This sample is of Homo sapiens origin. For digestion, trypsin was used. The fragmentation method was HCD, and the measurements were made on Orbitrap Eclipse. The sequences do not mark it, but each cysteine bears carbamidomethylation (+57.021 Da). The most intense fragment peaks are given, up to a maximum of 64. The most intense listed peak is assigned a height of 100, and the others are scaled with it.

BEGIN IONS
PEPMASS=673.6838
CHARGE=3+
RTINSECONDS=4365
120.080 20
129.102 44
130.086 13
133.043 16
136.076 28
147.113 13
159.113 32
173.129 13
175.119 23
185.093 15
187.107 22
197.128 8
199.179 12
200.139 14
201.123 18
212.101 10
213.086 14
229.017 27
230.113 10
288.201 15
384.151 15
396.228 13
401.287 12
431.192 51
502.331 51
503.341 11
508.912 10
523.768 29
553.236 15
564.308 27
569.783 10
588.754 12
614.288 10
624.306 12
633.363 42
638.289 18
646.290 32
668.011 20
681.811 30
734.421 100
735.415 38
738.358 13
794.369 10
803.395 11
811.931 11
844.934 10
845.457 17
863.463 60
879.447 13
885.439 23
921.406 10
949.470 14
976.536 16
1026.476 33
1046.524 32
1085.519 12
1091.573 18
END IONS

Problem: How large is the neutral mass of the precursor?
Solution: 2018.030 Da = 3 × (m/z − 1.00728).

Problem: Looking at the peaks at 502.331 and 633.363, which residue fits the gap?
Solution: The gap is 131.032, which matches methionine (M), residue mass 131.040.

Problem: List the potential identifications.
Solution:
- QTIAKQEEDLETMTILR	almost certain

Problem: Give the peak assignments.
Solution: [(175.119, "y(1)"), (212.101, "b(2)-H2O"), (213.086, "b(2)-NH3"), (230.113, "b(2)"), (288.201, "y(2)"), (396.228, "b(4)-H2O"), (401.287, "y(3)"), (502.331, "y(4)"), (569.783, "b(10)-H2O++"), (633.363, "y(5)"), (668.011, "precursor-NH3+++"), (734.421, "y(6)"), (803.395, "y(13)++"), (845.457, "y(7)-H2O"), (863.463, "y(7)"), (976.536, "y(8)"), (1026.476, "b(9)-NH3"), (1091.573, "y(9)")]

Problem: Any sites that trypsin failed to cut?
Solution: The chain stayed uncut after K5, which makes 1.

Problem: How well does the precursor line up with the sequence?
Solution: Taking 673.6857 as the calculated m/z, the error equals -2.9 ppm.

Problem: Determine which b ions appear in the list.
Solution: b2.